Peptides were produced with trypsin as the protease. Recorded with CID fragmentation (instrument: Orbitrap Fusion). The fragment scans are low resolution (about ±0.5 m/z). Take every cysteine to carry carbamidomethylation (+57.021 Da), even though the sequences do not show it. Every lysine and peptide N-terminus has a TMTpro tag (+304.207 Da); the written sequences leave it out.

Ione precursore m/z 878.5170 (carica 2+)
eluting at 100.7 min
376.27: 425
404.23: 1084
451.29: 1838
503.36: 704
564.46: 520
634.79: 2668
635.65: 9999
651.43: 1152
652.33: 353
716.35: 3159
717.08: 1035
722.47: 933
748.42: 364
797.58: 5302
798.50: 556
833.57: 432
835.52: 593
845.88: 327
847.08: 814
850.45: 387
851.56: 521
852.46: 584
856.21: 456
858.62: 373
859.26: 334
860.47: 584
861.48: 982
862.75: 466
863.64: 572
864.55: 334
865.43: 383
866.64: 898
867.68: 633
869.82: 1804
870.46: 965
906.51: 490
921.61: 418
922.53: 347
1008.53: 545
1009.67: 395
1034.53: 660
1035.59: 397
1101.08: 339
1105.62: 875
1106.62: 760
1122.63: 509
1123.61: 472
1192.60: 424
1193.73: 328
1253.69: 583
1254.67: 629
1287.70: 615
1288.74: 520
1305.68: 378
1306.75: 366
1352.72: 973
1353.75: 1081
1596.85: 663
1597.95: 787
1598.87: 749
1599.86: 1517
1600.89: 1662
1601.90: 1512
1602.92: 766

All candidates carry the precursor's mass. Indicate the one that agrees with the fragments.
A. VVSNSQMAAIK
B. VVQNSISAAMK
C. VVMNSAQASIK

C, sequence VVMNSAQASIK. Matched ions (b and y): 9 for A, 6 for B and 20 for C.

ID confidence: high
Ion assignments:
376.27: a1+
404.23: b1+
451.29: y1+
503.36: b2+
564.46: y2+
651.43: y3+
652.33: y3+ isotope
722.47: y4+
748.42: b4+
833.57: y5-NH3+
835.52: b5+
850.45: y5+
869.82: precursor-H2O++
870.46: precursor-NH3++
906.51: b6+
921.61: y6+
1008.53: y7+
1009.67: y7+ isotope
1034.53: b7+
1035.59: b7+ isotope
1105.62: b8+
1106.62: b8+ isotope
1122.63: y8+
1192.60: b9+
1193.73: b9+ isotope
1253.69: y9+
1287.70: b10-H2O+
1305.68: b10+
1306.75: b10+ isotope
1352.72: y10+